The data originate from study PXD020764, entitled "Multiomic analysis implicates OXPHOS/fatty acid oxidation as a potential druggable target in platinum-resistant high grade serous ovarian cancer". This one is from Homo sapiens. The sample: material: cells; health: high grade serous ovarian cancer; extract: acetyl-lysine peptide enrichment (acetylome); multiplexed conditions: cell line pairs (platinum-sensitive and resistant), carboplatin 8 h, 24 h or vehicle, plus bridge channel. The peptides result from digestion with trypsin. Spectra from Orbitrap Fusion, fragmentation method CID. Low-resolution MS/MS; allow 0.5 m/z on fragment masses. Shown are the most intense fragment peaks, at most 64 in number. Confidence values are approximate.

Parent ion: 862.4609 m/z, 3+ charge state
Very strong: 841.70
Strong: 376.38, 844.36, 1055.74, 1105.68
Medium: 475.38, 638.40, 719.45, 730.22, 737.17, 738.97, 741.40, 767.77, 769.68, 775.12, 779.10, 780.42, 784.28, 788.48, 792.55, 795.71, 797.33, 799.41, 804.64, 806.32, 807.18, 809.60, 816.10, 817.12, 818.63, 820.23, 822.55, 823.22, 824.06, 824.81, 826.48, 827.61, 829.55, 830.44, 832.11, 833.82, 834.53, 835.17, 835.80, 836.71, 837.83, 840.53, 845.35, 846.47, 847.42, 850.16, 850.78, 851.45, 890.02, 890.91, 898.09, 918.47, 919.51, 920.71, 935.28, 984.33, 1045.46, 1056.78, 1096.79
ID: [TMT6plex]-EK[Acetyl]FSQLAEAYEVLSDEVK[TMT6plex], 90%
PTMs: a TMT 6/10/11-plex tag on the N-terminus, acetylation on K2 and a TMT 6/10/11-plex tag on K18 | Calculated mass: 2584.3678 Da | Mass error: -2.7 ppm | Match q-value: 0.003 | Source protein: DnaJ homolog subfamily A member 3, mitochondrial (DNAJA3, Q96EY1) | Protein positions: 133-150 | Organism: Homo sapiens | Observed mass: 2584.361 Da | Order not shown by the fragments: E1-A9, Y10-E11, D15-E16
Assignments:
376.38	y1
475.38	y2
638.40	b9++
719.45	y4
784.28	b11++
788.48	y5-H2O
806.32	y5
807.18	y5 M+1
833.82	b12++
890.91	b13++
919.51	y6
1096.79	b17-H2O++
1105.68	b17++